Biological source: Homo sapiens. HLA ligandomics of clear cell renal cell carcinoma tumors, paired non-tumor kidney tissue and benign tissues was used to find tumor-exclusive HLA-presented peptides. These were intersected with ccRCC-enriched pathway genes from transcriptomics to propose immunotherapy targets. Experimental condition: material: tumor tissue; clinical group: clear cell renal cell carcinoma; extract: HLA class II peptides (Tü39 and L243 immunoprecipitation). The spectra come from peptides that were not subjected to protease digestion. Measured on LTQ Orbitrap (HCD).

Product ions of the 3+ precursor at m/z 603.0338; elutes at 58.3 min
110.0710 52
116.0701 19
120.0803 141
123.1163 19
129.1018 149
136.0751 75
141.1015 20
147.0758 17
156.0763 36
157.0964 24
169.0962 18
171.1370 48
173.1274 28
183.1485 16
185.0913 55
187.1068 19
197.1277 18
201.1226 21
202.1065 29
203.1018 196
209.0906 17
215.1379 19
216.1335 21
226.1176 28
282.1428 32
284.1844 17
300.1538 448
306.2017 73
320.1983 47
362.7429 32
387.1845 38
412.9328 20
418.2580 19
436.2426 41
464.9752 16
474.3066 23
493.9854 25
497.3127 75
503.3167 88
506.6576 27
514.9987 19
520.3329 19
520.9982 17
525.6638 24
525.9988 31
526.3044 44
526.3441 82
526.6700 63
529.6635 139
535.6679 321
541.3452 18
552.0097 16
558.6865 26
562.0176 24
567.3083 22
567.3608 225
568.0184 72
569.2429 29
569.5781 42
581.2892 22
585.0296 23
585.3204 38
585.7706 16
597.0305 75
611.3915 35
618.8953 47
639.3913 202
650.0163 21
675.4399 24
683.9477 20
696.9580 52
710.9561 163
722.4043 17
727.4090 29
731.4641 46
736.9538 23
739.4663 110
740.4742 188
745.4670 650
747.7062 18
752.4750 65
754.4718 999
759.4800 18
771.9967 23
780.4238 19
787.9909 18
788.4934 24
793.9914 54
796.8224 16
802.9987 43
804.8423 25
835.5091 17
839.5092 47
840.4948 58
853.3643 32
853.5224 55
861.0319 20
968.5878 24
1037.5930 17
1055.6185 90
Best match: AIRGQILSKLRLASPPS
How sure: 99%
Modifications: none
Molecular formula: C80H143N25O22
Monoisotopic mass: 1806.0840 Da
Mass error: -2.4 ppm
Share of listed intensity explained: 51%
Bond coverage: 11 of 16
From protein: Transforming growth factor beta-1 proprotein (TGFB1, P01137)
Organism: Homo sapiens
Stretches of unproven order: A1-Q5, P16-S17
Assignments: LS-CO internal 173.1274; y(2)-H2O+ 185.0913; LS internal 201.1226; y(2)+ 203.1018; SK internal 216.1335; y(3)-H2O+ 282.1428; y(3)+ 300.1538; b(6)++ 320.1983; y(4)+ 387.1845; b(5)+ 526.3044; p-H2O+++ 597.0305; b(11)++ 618.8953; b(6)+ 639.3913; b(12)++ 675.4399; b(13)++ 710.9561; y(7)+ 727.4090; b(14)-H2O++ 745.4670; b(7)+ 752.4750; b(14)++ 754.4718; b(15)-H2O++ 793.9914; b(15)++ 802.9987; b(8)+ 839.5092; y(8)+ 840.4948; y(9)+ 968.5878; y(10)+ 1055.6185